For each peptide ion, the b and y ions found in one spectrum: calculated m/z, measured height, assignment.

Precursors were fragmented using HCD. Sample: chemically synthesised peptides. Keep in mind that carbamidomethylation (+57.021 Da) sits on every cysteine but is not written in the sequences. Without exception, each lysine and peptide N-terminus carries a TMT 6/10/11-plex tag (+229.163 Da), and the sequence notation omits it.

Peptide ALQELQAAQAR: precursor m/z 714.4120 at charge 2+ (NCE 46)
175.1190 54 y1
246.1561 12 y2
301.2073 77 b1
374.2146 5 y3
414.2914 45 b2
445.2518 9 y4
516.2889 11 y5
542.3500 60 b3
644.3475 5 y6
671.3926 100 b4
757.4315 14 y7
784.4766 27 b5
886.4741 5 y8
912.5352 14 b6
983.5723 5 b7
1014.5327 5 y9
1054.6094 1 b8
1127.6167 4 y10

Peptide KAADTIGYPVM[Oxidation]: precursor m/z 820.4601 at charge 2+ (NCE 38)
166.0532 45 y1
265.1216 26 y2
362.1744 72 y3
473.2921 28 b5²⁺
525.2377 4 y4
529.8342 19 b6²⁺
558.3448 100 b7²⁺
587.4281 13 b1
639.8765 35 b8²⁺
658.4652 6 b2
688.4030 7 b9²⁺
729.5023 6 b3
737.9371 2 b10²⁺
844.5293 32 b4
945.5770 17 b5
1058.6610 12 b6
1115.6825 34 b7
1278.7458 16 b8

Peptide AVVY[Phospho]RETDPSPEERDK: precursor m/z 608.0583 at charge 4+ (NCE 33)
301.2073 2 b1
324.2055 5 y3²⁺
376.2757 2 y1
388.7268 41 y4²⁺
396.2137 2 y8³⁺
400.2757 1 b2
449.7411 2 b5²⁺
491.3027 2 y2
499.3441 2 b3
501.7745 3 y6²⁺
514.2624 2 b6²⁺
564.7863 2 b7²⁺
593.8169 100 y8²⁺
622.2997 89 b8²⁺
651.3304 2 y9²⁺
701.8542 2 y10²⁺
710.3420 1 y15³⁺
714.3421 3 b10²⁺
827.3898 10 b12²⁺

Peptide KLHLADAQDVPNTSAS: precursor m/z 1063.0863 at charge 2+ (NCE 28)
365.1667 2 y4
576.2624 89 y6
587.4281 5 b1
668.4111 6 b8²⁺
675.3308 12 y7
700.5121 5 b2
725.9246 72 b9²⁺
775.4587 100 b10²⁺
823.9852 8 b11²⁺
837.5711 6 b3
881.0066 18 b12²⁺
931.5305 13 b13²⁺
975.0464 8 b14²⁺
989.4534 3 y10
1010.5650 18 b15²⁺
1021.6923 5 b5
1136.7192 17 b6
1207.7563 3 b7
1335.8149 5 b8
1450.8418 21 b9
1549.9103 39 b10

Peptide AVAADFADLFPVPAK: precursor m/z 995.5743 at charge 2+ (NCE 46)
301.2073 85 b1
376.2757 50 y1
400.2757 69 b2
447.3128 12 y2
471.3128 56 b3
542.3500 22 b4
544.3656 100 y3
643.4340 5 y4
657.3769 97 b5
740.4868 9 y5
804.4453 17 b6
875.4824 10 b7
887.5552 1 y6
990.5094 59 b8
1103.5934 8 b9
1250.6619 1 b10

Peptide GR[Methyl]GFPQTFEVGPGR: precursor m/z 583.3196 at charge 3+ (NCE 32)
175.1190 69 y1
229.1579 12 b2²⁺
232.1404 5 y2
257.6686 11 b3²⁺
329.1932 18 y3
331.2028 19 b4²⁺
379.7292 10 b5²⁺
386.2146 69 y4
443.7585 41 b6²⁺
485.2831 100 y5
494.2823 46 b7²⁺
544.2802 19 y10²⁺
567.8165 37 b8²⁺
614.3256 56 y6
632.3378 98 b9²⁺
661.3983 5 b4
681.8720 27 b10²⁺
710.3828 42 b11²⁺
761.3940 44 y7
787.4199 13 b13²⁺
862.4418 35 y8
886.5096 7 b6
990.5003 5 y9
1087.5531 9 y10